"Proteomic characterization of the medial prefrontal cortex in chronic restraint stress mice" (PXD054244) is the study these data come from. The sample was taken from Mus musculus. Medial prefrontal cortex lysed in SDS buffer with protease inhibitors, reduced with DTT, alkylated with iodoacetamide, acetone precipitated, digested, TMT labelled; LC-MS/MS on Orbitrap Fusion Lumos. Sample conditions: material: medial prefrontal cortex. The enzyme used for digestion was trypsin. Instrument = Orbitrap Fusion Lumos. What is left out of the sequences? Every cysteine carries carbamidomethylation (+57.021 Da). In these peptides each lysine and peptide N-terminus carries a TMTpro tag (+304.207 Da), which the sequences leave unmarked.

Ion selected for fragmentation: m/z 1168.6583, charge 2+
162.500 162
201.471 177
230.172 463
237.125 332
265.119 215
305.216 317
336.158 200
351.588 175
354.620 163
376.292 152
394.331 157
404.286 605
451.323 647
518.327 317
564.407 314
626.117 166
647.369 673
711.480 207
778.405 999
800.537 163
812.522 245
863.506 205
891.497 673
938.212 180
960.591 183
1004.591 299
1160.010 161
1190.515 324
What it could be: {"VNEMIIGGGMAFTFLK": "firm, 99%"}
Molecular formula: C95[13C]14H176N20[15N]4O27S2
Calculated monoisotopic mass: 2335.2929 Da
Precursor mass error: +3.9 ppm
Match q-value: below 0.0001
Species: Mus musculus
Neutral mass: 2335.302 Da
Ions assigned: 451.323 y1 | 564.407 y2 | 711.480 y3 | 812.522 y4 | 404.286 b1 | 518.327 b2 | 647.369 b3 | 778.405 b4 | 891.497 b5 | 1004.591 b6 | 376.292 a1 | 863.506 a5 | 305.216 tag ion